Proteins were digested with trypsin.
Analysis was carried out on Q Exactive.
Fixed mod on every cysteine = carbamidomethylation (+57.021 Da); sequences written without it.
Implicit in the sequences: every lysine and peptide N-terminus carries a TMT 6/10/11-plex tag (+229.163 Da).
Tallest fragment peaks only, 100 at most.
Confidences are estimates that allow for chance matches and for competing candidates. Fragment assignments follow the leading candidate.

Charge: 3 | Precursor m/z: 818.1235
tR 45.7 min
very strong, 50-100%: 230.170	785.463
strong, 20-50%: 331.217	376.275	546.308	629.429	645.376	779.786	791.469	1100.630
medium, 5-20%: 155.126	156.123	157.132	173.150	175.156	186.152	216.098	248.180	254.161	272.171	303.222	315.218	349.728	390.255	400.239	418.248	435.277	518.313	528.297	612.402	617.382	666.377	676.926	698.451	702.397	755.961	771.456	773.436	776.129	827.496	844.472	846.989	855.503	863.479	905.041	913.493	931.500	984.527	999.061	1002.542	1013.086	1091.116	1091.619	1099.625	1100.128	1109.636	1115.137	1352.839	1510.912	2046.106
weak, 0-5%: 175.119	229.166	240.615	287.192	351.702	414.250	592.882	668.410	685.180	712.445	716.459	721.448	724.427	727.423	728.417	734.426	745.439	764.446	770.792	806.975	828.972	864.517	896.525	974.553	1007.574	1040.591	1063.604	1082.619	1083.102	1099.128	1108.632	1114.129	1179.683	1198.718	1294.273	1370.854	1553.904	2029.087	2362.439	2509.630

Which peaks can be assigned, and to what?
376.275	y1 +K
629.429	y3 +PR
315.218	y3(2+)
331.217	b1 +T
418.248	b2 +S
546.308	b3 +Q
645.376	b4 +V
702.397	b5 +G
773.436	b6 +A
844.472	b7 +A
931.500	b8 +S
1002.542	b9 +A
764.446	b12(2+) +PAK
828.972	b13(2+) +E
612.402	y3-17
698.451	y4-98
349.728	y4-98(2+)
827.496	y5-98
414.250	y5-98(2+)
592.882	y6-98(2+)
1352.839	y8-98
676.926	y8-98(2+)
712.445	y9-98(2+)
1510.912	y10-98
755.961	y10-98(2+)
791.469	y11-98(2+)
855.503	y13-98(2+)
905.041	y14-98(2+)
400.239	b2-18
528.297	b3-18
913.493	b8-18
984.527	b9-18
863.479	b14-98(2+)
303.222	a1
390.255	a2
518.313	a3
617.382	a4
745.439	a6
785.463	prec-98(3+)
216.098	int. SQ
254.161	int. PR
230.170	whole tag

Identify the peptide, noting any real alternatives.
TSQVGAASAPAKES[Phospho]PRK - high, 99%

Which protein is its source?
Treacle protein (TCOF1, Q13428), residues 368 to 384.

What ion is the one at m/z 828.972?
Ion b13(2+) is the peak at m/z 828.972: the first 13 residues (TSQVGAASAPAKE), charge 2+.